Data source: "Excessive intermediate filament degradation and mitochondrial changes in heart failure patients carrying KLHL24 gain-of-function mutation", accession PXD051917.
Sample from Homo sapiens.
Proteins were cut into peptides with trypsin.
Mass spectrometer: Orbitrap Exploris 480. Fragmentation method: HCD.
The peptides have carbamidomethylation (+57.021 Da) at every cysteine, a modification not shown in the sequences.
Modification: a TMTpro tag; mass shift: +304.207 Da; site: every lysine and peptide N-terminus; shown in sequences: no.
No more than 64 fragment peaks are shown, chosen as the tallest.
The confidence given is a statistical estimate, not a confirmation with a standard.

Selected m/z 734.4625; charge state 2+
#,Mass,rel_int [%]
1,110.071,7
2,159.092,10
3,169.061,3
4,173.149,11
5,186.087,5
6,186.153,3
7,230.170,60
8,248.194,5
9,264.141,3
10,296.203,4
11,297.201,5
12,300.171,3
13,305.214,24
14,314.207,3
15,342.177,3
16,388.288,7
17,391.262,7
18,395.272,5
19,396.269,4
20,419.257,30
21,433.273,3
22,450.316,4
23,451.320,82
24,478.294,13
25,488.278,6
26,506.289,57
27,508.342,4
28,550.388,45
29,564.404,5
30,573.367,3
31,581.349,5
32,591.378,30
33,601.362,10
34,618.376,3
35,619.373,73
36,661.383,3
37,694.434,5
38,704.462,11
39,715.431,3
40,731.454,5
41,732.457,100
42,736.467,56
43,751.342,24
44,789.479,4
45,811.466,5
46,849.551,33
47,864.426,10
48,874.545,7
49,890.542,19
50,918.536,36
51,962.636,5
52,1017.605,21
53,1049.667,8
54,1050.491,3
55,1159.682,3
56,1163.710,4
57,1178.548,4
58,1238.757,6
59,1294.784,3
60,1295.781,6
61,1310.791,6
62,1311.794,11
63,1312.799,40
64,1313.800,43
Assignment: NSLLWVK
Conf.: low
Alternatives: NSILWVK (low)
Mass alone cannot separate the I and L versions.
Labelled peaks under the best match: b4 = 732.457 | y1 = 451.320 | b3 = 619.373 | b2 = 506.289 | y3 = 736.467 | y2 = 550.388 | b5 = 918.536 | y4 = 849.551 | a3 = 591.378 | b1 = 419.257 | whole tag = 305.214 | b6 = 1017.605 | a5 = 890.542 | a2 = 478.294 | a4 = 704.462 | b3-H2O = 601.362 | immonium W = 159.092 | y6 = 1049.667 | a1 = 391.262 | b2-H2O = 488.278 | y5 = 962.636 | internal-SLL = 314.207 | internal-LW = 300.171 | b4-NH3 = 715.431